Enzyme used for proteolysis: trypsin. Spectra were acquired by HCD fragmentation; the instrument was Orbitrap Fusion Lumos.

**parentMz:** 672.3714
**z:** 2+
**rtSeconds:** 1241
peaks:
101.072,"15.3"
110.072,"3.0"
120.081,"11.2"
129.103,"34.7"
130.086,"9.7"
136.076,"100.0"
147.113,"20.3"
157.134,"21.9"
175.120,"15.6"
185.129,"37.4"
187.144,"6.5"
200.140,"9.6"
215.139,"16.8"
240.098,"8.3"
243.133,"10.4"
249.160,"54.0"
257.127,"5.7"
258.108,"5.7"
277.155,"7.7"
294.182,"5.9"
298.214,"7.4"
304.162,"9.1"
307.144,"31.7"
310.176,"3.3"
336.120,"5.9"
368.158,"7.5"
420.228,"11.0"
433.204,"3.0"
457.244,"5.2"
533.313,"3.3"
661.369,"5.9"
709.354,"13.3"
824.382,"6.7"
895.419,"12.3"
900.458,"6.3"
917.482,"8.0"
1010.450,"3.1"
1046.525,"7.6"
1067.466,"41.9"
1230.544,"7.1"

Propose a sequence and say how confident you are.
{"LALEQQQLIC(+57.02)K": "confident"}

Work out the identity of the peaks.
101.07 (immonium Q) | 129.10 (y1-H2O) | 130.09 (y1-NH3) | 147.11 (y1) | 157.13 (a2) | 185.13 (b2) | 298.21 (b3) | 307.14 (y2) | 420.23 (y3) | 533.31 (y4) | 661.37 (y5) | 900.46 (y7-NH3) | 917.48 (y7) | 1046.53 (y8)

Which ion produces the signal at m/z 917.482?
The annotation at m/z 917.482 is y7, which stands for the last 7 residues (QQQLICK), charge 1+.

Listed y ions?
y1, y2, y3, y4, y5, y7 and y8.

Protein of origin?
Calcium homeostasis endoplasmic reticulum protein (CHERP, Q8IWX8), residues 60 to 70.